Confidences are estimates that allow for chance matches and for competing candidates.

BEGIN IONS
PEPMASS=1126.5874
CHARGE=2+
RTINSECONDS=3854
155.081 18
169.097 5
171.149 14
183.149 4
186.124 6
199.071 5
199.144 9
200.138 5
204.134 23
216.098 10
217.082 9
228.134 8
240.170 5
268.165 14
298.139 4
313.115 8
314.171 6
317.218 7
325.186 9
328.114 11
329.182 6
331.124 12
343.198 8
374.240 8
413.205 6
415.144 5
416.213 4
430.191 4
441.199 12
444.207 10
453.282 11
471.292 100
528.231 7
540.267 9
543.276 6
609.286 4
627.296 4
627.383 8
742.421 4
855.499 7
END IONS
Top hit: VVDTNLESPDDLVLDGVPGIGK
Certainty: fairly high
Share of listed intensity explained: 83%; Bond coverage: 8 of 21; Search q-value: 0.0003
Fragment matches:
204.13,y2 +GK
317.22,y3 +I
374.24,y4 +G
471.29,y5 +P
627.38,y7 +GV
855.50,y9 +LD
199.14,b2 +VV
314.17,b3 +D
186.12,y2-H2O
171.15,a2
155.08,int. PG
199.07,int. DT-H2O
200.14,int. NL-CO
216.10,int. TN
217.08,int. DT
228.13,int. NL
268.17,int. PGI
313.12,int. DTN-H2O
325.19,int. PGIG
328.11,int. PDD
329.18,int. TNL
331.12,int. DTN
415.14,int. SPDD
430.19,int. VDTN
441.20,int. PDDL
444.21,int. DTNL
540.27,int. PDDLV

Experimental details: Protein digestion was performed with trypsin. The peptide ions were fragmented by HCD.